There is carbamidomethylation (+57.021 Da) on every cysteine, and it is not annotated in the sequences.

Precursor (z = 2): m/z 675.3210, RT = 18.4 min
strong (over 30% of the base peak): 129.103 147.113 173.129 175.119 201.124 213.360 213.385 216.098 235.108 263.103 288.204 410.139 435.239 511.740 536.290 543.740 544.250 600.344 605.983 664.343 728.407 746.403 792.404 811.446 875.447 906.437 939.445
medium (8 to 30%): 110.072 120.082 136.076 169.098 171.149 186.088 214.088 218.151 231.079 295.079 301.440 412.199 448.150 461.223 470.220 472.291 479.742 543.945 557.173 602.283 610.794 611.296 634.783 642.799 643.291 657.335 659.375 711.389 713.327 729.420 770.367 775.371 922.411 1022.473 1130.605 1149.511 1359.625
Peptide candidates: {"SLDQCSAELQAK": "99%"}
Modifications: only the fixed ones
Chemical formula: C54H92N16O22S
Error: -1.4 ppm
Share of listed intensity explained: 18%
Backbone bonds with an ion: 6 of 11
Organism: Danio rerio
Neutral mass: 1348.627 Da
Matched peaks: 147.113: y1 | 218.151: y2 | 659.375: y6 | 746.403: y7 | 906.437: y8 | 201.124: b2 | 129.103: y1-H2O | 173.129: a2

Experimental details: The sample comes from Danio rerio. Conditions of this sample: material: gastrointestinal tract. Enzyme: trypsin. Recorded with HCD fragmentation (instrument: Q Exactive HF).